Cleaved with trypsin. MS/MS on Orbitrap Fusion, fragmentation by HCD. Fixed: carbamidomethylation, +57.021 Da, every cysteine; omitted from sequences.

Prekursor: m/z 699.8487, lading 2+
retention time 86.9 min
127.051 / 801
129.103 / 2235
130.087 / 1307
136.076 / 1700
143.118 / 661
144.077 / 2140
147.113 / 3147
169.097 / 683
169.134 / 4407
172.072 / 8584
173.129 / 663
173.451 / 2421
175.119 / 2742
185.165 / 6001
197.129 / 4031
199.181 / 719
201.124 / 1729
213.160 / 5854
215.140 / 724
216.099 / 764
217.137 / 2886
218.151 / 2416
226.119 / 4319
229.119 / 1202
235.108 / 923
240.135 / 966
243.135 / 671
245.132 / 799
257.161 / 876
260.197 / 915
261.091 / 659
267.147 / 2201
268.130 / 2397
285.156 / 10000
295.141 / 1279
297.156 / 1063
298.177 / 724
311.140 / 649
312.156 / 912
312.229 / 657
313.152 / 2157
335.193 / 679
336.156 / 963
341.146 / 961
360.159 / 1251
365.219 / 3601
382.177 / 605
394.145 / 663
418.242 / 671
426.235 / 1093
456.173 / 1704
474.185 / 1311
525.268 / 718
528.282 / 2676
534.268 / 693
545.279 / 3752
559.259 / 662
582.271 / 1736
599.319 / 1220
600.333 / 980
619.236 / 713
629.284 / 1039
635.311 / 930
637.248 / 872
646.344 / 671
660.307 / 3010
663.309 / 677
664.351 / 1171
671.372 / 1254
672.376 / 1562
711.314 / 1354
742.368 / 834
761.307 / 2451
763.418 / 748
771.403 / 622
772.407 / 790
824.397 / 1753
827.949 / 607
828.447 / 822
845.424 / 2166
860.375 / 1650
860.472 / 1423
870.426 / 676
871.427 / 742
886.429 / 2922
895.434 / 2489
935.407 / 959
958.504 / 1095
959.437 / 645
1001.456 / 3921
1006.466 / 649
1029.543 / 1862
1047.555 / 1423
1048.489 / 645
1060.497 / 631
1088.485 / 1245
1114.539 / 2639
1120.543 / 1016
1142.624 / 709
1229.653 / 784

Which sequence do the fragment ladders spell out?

For precursor m/z 699.8487 and charge 2+: neutral mass 1397.683 Da.

The y series is read from the C-terminus and starts from water plus a proton (19.018):
y1 147.113: +128.095 = K
y2 218.151: +71.038 = A
y3 365.219: +147.068 = F
y4 528.282: +163.063 = Y
y5 599.319: +71.037 = A
y? 886.429: +287.110 = possibly T + W (order not shown)
y? 1001.456: +115.027 = D
y? 1114.539: +113.083 = L/I
Subtract the last y ion from the whole peptide (MH+): 284.15 = possibly Q + R (order not shown)

Stepping through the b ions from the N-terminus, beginning from a proton (1.007):
b2 172.072: +171.065 = possibly G + N (order not shown)
b3 285.156: +113.084 = L/I

Putting the steps together: [171.065]LLD[287.110]AYFAK. This is not a full sequence. Each L may be isoleucine.

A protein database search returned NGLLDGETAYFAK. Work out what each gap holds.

Gap 171.065 -> NG (171.064)
Gap 287.110 -> GET (287.112)
The whole peptide comes to 1397.683 Da, against 1397.683 measured.

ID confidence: 99%
Peaks accounted for: y1-18 (129.103), y1-17 (130.087), immonium Y (136.076), a2 (144.077), y1 (147.113), b2 (172.072), y2-17 (201.124), y2 (218.151), a3 (257.161), b3-18 (267.147), b3-17 (268.130), b3 (285.156), TAY internal (336.156), y3 (365.219), AYF internal (382.177), y4 (528.282), y5 (599.319), y8 (886.429), y9 (1001.456), y10 (1114.539)
Further peaks fit a co-eluting peptide: SDDRTGEVVEFPVTLDTSK (3+, m/z 699.01): y3 (335.193), y6 (664.351), b7 (761.307), y7 (763.418), b8 (860.375), y8 (860.472), b10 (1088.485)